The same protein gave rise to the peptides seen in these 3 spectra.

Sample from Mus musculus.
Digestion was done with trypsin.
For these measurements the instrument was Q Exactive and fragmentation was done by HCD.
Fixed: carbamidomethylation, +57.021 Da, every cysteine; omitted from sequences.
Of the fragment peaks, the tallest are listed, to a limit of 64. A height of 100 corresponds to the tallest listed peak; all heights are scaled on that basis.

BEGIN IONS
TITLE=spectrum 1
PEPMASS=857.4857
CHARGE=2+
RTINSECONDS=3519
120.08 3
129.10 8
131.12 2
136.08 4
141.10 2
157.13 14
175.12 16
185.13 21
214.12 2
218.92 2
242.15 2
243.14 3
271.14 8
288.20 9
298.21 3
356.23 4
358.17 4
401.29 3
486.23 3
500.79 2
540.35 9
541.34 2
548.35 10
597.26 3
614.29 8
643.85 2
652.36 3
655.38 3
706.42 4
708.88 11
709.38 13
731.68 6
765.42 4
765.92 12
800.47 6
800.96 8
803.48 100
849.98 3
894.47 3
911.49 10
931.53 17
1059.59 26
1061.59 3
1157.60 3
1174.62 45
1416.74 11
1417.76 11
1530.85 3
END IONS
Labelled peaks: y1 175.12, y2 288.20, y3 401.29, y4 548.35, y6 706.42, y7 803.48, y8 931.53, y9 1059.59, y10 1174.62, y11++ 708.88, y12++ 765.42, b2 185.13, b3 298.21, b4 540.35, b5 655.38, b7 911.49, y10-NH3 1157.60, b7-NH3 894.47, a2 157.13, int. LK(gg) 356.23, int. K(gg)D 358.17, int. K(gg)DQ 486.23, int. K(gg)DQQ 614.29, imm. F 120.08, y11++ isotope 709.38
Leading candidate: ALLK(gg)DQQPGTFLLR
Chance of being right: 99%
Next best: -

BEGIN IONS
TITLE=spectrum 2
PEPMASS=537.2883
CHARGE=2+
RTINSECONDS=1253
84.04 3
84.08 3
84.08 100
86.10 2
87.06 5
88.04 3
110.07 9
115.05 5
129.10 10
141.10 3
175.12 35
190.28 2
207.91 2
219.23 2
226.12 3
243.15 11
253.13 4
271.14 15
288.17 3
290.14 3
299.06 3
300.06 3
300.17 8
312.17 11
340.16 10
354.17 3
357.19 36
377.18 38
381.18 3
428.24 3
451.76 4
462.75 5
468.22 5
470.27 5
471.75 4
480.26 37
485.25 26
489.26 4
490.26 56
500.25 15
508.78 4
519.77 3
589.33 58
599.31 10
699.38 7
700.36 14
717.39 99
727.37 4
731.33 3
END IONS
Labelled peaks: y1 175.12, y2 290.14, y3 377.18, y4 490.26, y5 589.33, y6 717.39, y7++ 480.26, b2 357.19, y6-H2O 699.38, y6-NH3 700.36, y7-NH3++ 471.75, b2-NH3 340.16, b3-NH3 468.22, a1 87.06, int. K(gg)QV 470.27, imm. Q-NH3 84.04, imm. L/I 86.10, imm. D 88.04
Leading candidate: NK(gg)QVLSDR
Chance of being right: 99%
Next best: -

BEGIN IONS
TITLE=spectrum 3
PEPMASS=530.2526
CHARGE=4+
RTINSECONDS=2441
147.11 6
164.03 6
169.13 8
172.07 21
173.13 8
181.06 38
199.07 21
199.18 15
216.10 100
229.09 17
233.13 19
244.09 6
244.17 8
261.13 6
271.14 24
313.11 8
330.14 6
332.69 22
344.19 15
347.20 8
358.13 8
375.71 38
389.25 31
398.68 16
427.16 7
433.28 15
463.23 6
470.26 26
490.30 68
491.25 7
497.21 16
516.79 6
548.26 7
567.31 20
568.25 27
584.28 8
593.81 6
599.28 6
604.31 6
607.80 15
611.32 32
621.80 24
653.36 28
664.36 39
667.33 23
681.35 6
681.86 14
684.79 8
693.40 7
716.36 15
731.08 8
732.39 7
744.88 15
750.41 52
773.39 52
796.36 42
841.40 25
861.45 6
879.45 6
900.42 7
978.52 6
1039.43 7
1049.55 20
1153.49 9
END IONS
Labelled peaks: y1 147.11, y2 389.25, y3 490.30, y4 653.36, y5 750.41, y5++ 375.71, y6 879.45, y7 978.52, y8 1049.55, y9++ 593.81, y12++ 773.39, b2 216.10, b3 330.14, b13++ 684.79, y6-H2O 861.45, b2-NH3 199.07, b3-NH3 313.11, b5-NH3 427.16, int. NG 172.07, int. NGG 229.09, int. GGE 244.09, int. TK(gg) 344.19, int. NGGE 358.13, int. PDFH 497.21, int. PDFHA 568.25, int. PYTK(gg) 604.31
Leading candidate: SQNGGEPDFHAVEPYTK(gg)K
Chance of being right: 99%
Next best: -

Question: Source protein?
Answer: Signal transducer and activator of transcription 1 (Stat1, P42225).

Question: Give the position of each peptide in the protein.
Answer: NKQVLSDR (297-304), ALLKDQQPGTFLLR (589-602), SQNGGEPDFHAVEPYTKK (620-637).

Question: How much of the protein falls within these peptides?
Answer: They account for 40 of the protein's 749 residues (5%).